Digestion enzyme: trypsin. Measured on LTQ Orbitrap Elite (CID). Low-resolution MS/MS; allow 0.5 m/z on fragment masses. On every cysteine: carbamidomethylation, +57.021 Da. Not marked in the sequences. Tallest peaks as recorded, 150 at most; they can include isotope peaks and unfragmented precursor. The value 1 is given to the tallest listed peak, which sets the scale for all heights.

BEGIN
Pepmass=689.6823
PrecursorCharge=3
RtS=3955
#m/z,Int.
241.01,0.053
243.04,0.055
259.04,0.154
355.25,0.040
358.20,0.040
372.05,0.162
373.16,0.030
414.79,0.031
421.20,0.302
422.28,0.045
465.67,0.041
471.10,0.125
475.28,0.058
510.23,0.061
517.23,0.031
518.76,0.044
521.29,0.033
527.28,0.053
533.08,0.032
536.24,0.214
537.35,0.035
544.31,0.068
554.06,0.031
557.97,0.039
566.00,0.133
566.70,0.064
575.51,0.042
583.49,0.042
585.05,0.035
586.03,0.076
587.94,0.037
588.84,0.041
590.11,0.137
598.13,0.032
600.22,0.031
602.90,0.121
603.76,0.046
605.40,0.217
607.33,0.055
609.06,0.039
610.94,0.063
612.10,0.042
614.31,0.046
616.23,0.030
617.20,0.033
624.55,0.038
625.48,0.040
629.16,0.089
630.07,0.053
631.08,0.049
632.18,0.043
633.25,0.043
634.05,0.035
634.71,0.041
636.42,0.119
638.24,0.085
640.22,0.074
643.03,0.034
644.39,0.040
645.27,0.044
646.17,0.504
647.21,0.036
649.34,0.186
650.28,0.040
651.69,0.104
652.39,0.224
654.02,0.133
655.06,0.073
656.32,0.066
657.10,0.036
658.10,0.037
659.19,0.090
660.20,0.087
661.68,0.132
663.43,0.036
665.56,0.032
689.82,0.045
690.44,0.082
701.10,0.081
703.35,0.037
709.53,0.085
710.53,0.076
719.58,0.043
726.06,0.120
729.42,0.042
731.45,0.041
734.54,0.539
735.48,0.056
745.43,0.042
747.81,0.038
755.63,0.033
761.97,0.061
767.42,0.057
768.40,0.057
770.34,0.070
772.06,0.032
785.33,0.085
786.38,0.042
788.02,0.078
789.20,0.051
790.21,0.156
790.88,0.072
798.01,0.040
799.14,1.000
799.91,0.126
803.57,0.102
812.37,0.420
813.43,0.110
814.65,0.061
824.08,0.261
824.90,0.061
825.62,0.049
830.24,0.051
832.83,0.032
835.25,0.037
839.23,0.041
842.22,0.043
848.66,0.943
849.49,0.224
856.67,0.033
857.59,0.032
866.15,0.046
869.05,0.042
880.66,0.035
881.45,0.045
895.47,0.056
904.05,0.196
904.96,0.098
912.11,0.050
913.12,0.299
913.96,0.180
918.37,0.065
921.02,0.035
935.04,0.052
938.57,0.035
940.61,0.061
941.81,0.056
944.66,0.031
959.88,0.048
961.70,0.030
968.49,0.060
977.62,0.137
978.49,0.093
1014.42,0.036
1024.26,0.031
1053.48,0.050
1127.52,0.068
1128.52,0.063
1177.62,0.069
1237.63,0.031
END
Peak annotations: 421.20 (y3), 536.24 (y4), 649.34 (y5), 812.37 (y6), 1053.48 (y8), 605.40 (y9++), 734.54 (y11++), 799.14 (y12++), 848.66 (y13++), 566.00 (y13+++), 913.12 (y14++), 977.62 (y15++), 243.04 (b2), 372.05 (b3), 471.10 (b4), 600.22 (b5), 1014.42 (b8), 1127.52 (b9), 824.08 (b13++), 904.05 (y14-H2O++), 373.16 (b3 13C), 422.28 (y3 13C), 537.35 (y4 13C), 650.28 (y5 13C), 813.43 (y6 13C)
Proposed peptide: (ac)-AEEVEEERLKYLDFVR
Confidence in the match: 99%
Mods: acetylation on the N-terminus | Matched intensity: 41% | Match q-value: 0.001 | Residues the ladder does not order: F14-R16